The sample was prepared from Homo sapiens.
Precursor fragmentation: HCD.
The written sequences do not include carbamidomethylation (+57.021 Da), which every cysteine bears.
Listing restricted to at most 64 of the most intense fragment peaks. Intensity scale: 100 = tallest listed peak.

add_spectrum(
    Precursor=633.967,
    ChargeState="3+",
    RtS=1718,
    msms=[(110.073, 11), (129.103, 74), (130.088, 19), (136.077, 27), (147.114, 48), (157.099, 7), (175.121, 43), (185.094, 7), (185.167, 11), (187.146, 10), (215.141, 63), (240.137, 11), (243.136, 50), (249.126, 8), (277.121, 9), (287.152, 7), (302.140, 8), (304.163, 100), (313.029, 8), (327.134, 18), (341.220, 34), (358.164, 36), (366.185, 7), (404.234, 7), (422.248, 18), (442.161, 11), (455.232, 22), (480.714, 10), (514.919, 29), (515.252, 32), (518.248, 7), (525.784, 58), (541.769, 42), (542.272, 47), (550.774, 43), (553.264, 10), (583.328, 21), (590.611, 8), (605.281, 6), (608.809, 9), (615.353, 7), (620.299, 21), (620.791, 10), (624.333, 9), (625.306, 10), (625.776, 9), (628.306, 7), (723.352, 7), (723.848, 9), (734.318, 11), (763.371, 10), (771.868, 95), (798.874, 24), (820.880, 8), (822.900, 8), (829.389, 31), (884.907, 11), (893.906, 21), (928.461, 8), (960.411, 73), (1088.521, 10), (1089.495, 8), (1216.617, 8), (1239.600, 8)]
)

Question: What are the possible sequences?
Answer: IEDPNDKKPEEWDER [secure]

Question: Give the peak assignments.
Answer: y1+ (175.121), a2+ (215.141), b2+ (243.136), y2+ (304.163), internal DPN (327.134), b3+ (358.164), internal DPND (442.161), internal PNDK (455.232), y7++ (480.714), y12+++ (514.919), y12+++ M+1 (515.252), internal PNDKK (583.328), y4+ (605.281), y9++ (608.809), y11++ (723.352), y11++ M+1 (723.848), y5+ (734.318), y12-NH3++ (763.371), y12++ (771.868), b13++ (798.874), y13-NH3++ (820.880), y13++ (829.389), y14-H2O++ (884.907), y14++ (893.906), y7+ (960.411), y8+ (1088.521), y9+ (1216.617)